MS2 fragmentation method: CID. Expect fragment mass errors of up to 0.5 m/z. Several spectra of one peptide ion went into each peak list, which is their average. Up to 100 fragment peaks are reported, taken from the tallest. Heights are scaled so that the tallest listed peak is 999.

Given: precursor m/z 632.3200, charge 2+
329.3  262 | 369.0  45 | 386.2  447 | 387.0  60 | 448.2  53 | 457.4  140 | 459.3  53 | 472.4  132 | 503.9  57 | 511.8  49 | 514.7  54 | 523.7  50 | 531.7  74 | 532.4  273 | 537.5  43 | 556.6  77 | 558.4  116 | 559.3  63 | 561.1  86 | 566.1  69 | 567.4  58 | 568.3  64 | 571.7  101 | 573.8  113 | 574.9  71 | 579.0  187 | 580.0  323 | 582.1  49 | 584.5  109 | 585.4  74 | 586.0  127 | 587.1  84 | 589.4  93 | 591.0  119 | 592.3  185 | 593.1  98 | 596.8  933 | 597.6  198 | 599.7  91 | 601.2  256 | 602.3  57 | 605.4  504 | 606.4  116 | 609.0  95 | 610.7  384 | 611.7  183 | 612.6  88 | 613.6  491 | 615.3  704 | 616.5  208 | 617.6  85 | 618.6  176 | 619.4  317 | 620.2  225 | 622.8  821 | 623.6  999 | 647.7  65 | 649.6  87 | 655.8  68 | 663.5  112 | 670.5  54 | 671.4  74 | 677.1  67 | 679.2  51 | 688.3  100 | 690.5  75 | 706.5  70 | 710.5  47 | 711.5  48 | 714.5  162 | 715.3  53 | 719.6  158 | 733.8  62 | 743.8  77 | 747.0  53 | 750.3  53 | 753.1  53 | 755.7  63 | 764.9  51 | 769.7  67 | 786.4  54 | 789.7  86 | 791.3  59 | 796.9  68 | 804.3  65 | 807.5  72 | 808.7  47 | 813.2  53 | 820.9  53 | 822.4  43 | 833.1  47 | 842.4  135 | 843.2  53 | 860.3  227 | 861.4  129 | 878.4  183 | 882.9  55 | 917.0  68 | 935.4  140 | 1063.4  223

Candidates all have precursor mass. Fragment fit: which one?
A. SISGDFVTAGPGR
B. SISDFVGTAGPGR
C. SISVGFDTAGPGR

B, peptide SISDFVGTAGPGR. Matched fragment ions of the b and y series: 11 for A, 14 for B and 12 for C.

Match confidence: secure, 99%
Marked peaks: 329.3 (y3) | 386.2 (y4) | 457.4 (y5) | 558.4 (y6) | 615.3 (y7) | 714.5 (y8) | 1063.4 (y11) | 807.5 (b8) | 878.4 (b9) | 935.4 (b10) | 688.3 (b7-18) | 860.3 (b9-18) | 532.4 (y11^2 or b5-18) | 623.6 (prec-18^2)